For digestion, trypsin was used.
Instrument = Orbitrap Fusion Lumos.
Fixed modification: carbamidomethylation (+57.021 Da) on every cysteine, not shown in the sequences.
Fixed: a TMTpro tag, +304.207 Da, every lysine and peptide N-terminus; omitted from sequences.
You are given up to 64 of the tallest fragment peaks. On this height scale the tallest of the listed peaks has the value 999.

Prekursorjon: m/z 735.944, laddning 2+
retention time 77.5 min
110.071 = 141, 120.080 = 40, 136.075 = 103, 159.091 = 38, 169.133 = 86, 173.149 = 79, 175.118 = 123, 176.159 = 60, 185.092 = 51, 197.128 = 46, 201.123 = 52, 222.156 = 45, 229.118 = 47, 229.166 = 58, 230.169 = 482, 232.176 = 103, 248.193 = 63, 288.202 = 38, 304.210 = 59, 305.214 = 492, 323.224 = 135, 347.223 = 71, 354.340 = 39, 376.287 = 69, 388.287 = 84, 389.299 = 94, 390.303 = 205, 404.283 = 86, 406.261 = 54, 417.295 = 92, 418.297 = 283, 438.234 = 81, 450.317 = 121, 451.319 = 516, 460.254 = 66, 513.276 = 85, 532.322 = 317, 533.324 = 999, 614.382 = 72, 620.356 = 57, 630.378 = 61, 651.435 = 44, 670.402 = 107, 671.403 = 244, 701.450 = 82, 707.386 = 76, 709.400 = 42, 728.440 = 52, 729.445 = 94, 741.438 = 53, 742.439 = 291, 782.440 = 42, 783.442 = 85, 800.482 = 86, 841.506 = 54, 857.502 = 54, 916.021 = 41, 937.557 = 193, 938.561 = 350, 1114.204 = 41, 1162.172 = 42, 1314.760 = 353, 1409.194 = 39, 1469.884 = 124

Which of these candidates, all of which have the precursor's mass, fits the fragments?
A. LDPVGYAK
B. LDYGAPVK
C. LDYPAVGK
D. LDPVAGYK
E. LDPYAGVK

Select D (LDPVAGYK).

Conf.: very high
Fragment matches: 451.319 is y1, 614.382 is y2, 671.403 is y3, 742.439 is y4, 841.506 is y5, 938.561 is y6, 418.297 is b1, 533.324 is b2, 630.378 is b3, 729.445 is b4, 800.482 is b5, 857.502 is b6, 390.303 is a1, 701.450 is a4, 169.133 is int. PV-28, 197.128 is int. PV, 136.075 is Y immonium, 305.214 is tag ion